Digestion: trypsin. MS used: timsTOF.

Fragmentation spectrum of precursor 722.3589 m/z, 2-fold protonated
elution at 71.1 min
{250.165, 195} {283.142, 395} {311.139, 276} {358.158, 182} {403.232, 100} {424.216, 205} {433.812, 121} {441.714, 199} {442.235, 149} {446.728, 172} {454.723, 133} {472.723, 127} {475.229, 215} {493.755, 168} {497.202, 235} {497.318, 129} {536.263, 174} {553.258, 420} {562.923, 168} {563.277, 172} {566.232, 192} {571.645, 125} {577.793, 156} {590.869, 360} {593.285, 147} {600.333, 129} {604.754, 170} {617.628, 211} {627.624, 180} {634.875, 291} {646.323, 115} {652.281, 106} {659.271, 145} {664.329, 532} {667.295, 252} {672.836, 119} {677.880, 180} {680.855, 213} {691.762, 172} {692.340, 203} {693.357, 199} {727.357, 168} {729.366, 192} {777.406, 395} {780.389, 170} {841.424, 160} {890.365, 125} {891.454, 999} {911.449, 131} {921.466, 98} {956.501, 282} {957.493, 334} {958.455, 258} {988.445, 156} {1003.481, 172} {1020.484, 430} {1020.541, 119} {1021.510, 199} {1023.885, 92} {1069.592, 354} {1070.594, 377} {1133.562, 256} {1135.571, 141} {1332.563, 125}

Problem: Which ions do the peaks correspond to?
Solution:
y_5	664.33
y_6	777.41
y_7	891.45
y_8	1020.48
y_9	1133.56
b_2	311.14
b_3	424.22
b_4	553.26
b_5	667.30
b_6	780.39
y_5-CH4SO	600.33
y_5-H2O	646.32
y_8-CH4SO	956.50
y_8-NH3	1003.48
a_2	283.14

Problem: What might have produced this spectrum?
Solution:
* FYLENLEQM(ox)IK [0.99]

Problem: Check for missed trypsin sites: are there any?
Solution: No missed sites.

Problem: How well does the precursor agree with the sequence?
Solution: -5.7 ppm, based on a calculated m/z of 722.3631.

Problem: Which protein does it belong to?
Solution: Nucleolar complex protein 3 homolog (NOC3L, A0A3Q1NA56), residues 308 to 318.

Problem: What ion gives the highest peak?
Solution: The m/z 891.454 peak is y_7, meaning the last 7 residues (NLEQMIK), charge 1+.